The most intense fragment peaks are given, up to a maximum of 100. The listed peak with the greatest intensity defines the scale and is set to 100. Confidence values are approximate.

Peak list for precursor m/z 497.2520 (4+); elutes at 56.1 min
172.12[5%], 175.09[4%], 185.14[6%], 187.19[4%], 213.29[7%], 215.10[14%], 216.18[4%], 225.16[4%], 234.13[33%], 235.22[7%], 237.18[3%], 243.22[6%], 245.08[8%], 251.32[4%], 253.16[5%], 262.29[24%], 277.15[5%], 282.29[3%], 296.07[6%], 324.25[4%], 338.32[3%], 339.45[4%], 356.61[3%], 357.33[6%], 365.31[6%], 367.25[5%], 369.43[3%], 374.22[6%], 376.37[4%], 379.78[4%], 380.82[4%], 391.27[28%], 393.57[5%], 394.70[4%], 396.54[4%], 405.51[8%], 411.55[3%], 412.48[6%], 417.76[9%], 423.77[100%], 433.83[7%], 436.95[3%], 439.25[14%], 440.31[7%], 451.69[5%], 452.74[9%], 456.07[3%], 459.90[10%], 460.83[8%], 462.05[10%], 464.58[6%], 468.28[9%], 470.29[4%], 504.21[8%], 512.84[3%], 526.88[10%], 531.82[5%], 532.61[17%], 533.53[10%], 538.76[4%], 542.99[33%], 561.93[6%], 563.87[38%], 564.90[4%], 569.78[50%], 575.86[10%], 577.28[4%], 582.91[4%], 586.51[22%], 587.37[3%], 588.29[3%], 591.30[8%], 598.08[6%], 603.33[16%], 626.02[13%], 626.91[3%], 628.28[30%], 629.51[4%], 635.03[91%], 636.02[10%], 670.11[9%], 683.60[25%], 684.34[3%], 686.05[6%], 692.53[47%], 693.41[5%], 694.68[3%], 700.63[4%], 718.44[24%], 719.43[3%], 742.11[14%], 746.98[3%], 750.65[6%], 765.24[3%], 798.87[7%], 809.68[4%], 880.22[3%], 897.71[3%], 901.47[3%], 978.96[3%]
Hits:
1. NFELVDPSFQWHGPKGK (confidence 99%)
Mods: none
Formula: C93H132N24O25
Precursor mass error: -0.3 ppm
Matched intensity: 50%
Backbone bonds with an ion: 8 of 16
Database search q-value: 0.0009
From protein: Zona pellucida-binding protein 1 (ZPBP, Q29108)
Location: 92-108
Observed mass: 1984.979 Da
What each peak is: 405.51 y(7) 2+ | 542.99 y(9) 2+ | 586.51 y(10) 2+ | 635.03 y(11) 2+ | 423.77 y(11) 3+ | 692.53 y(12) 2+ | 462.05 y(12) 3+ | 575.86 y(15) 3+ | 262.29 b(2) | 391.27 b(3) | 504.21 b(4) | 603.33 b(5) | 718.44 b(6) | 468.28 y(5)-H2O | 626.02 y(11)-H2O 2+ | 683.60 y(12)-H2O 2+ | 245.08 b(2)-NH3 | 234.13 a(2) | 742.11 y(13) 2+ or b(12)-H2O 2+ | 719.43 b(6) isotope

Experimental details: Derived from Sus scrofa domesticus. The digestion used trypsin. Instrument = LTQ Orbitrap Velos; fragmentation = CID. Expect fragment mass errors of up to 0.5 m/z.